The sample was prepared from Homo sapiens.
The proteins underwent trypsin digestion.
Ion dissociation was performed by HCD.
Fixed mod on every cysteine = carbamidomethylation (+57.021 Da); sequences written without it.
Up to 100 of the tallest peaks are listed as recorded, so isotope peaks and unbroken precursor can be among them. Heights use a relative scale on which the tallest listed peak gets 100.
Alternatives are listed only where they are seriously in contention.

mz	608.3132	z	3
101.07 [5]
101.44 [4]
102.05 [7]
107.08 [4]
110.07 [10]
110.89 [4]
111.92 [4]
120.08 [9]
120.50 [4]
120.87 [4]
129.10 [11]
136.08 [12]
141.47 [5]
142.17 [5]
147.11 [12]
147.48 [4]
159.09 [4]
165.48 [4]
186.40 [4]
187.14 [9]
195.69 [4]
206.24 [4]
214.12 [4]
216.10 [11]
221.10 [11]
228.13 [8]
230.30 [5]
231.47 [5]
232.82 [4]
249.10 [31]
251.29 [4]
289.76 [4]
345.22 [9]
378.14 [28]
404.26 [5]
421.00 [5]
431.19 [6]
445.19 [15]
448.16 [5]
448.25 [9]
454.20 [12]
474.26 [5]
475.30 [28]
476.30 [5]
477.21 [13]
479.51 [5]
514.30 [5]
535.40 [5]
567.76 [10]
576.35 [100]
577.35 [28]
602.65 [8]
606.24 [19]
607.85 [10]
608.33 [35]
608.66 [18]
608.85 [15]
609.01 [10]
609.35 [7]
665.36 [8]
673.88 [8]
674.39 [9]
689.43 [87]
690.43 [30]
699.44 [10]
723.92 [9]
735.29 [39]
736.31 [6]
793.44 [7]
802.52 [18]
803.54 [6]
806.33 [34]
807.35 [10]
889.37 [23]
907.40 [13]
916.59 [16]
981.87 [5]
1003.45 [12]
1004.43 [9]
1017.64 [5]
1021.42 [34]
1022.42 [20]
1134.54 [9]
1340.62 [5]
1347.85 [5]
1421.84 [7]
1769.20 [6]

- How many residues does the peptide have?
  16 amino acid residues.

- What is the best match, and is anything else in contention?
  [Gln->pyro-Glu]-QHEVEEATNILTATRK (99%)

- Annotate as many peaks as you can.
  - imm(Q), 101.07
- imm(E), 102.05
- imm(H), 110.07
- y1-H2O, 129.10
- y1, 147.11
- TN internal, 216.10
- a2, 221.10
- NI internal, 228.13
- b2, 249.10
- y6^2, 345.22
- b3, 378.14
- y3, 404.26
- b8-H2O^2, 445.19
- b8^2, 454.20
- y4, 475.30
- y4+i, 476.30
- b4, 477.21
- b10^2, 567.76
- y5, 576.35
- y5+i, 577.35
- b5, 606.24
- y12-NH3^2, 665.36
- y12^2, 673.88
- y6, 689.43
- y6+i, 690.43
- b6, 735.29
- y7, 802.52
- b7, 806.33
- b8-H2O, 889.37
- b9, 1021.42
- b9+i, 1022.42

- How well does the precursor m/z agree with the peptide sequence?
  By calculation the m/z is 608.3146, which means an error of -2.4 ppm.